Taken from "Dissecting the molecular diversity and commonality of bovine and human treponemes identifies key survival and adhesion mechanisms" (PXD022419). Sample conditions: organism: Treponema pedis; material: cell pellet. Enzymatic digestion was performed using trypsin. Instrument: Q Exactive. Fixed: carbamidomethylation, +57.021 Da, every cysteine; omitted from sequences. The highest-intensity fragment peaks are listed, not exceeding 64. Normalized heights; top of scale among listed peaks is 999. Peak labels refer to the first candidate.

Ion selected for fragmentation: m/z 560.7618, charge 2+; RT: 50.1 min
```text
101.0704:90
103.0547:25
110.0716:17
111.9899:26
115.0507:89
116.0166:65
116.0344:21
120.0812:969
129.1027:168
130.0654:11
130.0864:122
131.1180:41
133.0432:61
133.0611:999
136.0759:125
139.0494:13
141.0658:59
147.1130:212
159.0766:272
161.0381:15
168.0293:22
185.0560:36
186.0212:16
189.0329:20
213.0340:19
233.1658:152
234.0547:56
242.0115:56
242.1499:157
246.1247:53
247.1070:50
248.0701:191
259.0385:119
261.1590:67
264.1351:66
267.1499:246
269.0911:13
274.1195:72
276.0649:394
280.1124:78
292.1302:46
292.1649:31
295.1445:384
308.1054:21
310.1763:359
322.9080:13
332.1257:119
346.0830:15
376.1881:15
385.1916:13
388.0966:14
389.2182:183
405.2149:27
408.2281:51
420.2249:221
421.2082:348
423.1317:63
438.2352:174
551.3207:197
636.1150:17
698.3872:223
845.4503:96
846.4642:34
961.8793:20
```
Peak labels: F immonium = 120.0812, b2 = 276.0649, internal FF = 295.1445, y2 = 310.1763, y3-NH3 = 421.2082, internal FF-CO = 267.1499, y5 = 698.3872, y3-H2O = 420.2249, y1 = 147.1130, y4 = 551.3207, a2 = 248.0701, internal FIQ = 389.2182, y3 = 438.2352, y1-H2O = 129.1027, internal IQ = 242.1499, internal FI-CO = 233.1658, Y immonium = 136.0759, y1-NH3 = 130.0864, y6 = 845.4503, Q immonium = 101.0704, internal CF-CO = 280.1124, internal FI = 261.1590, internal QY-CO = 264.1351, b3 = 423.1317, C(cam) immonium = 133.0432, internal FFI = 408.2281, internal QY = 292.1302, y2-H2O = 292.1649, internal IQY = 405.2149, internal CF = 308.1054
ID: DCFFIQYK [99%]
Modified residues: only the fixed ones | Monoisotopic mass: 1119.5059 Da | Mass error: +2.8 ppm | Matched intensity: 69% | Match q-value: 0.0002 | Protein: Protease 2 (ptrB, S5ZKZ4) | Residues: 314-321 | Neutral mass: 1119.509 Da | Residues whose order the peaks leave open: D1-C2